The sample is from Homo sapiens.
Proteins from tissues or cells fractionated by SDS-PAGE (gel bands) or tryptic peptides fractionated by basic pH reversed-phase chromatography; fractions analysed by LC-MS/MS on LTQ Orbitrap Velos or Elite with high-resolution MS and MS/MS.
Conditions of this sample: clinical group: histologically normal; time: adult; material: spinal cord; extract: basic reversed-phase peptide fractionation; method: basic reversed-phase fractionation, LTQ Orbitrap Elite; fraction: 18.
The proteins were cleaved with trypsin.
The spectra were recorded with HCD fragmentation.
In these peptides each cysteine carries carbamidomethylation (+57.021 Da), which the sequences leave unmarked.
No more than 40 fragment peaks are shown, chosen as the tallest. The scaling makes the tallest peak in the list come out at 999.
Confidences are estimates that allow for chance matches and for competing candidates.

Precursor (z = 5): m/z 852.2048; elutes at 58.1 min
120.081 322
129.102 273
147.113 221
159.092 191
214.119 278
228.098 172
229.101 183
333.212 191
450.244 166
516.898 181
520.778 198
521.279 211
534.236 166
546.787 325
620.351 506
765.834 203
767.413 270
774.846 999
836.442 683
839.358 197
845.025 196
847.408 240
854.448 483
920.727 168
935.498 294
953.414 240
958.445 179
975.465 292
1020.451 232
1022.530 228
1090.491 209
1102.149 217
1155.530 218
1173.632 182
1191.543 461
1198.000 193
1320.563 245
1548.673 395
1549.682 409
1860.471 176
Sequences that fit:
  VNVHGIFSVSSASLVEVHKSEENEEPMETDQNAKEEEK at M+1 (0.85)
  VNVHGIFSVSSASLVEVHKSEEN[Deamidated]EEPMETDQNAKEEEK (0.05)
A deamidated peptide is hard to tell from a heavier isotope of the unmodified one.
PTMs: none
Chemical formula: C179H283N49O69S
Calculated mass: 4254.9863 Da
Bonds covered: 15 of 37
Measured neutral mass: 4255.988 Da (M+1 peak)
Annotation (top candidate):
120.081 → imm(F)
129.102 → y1-H2O
147.113 → y1
214.119 → b2
229.101 → internal-PM
450.244 → b4
516.898 → y13(3+)
520.778 → b10(2+)
521.279 → b10(2+) isotope
534.236 → y4
620.351 → b6
765.834 → y13-H2O(2+)
767.413 → b7
774.846 → y13(2+)
836.442 → b8-H2O
839.358 → y14(2+)
847.408 → y7
854.448 → b8
935.498 → b9-H2O
953.414 → y24(3+)
958.445 → y8-NH3
975.465 → y8
1022.530 → b10-H2O
1090.491 → y9
1191.543 → y10
1548.673 → y13
1549.682 → y13 isotope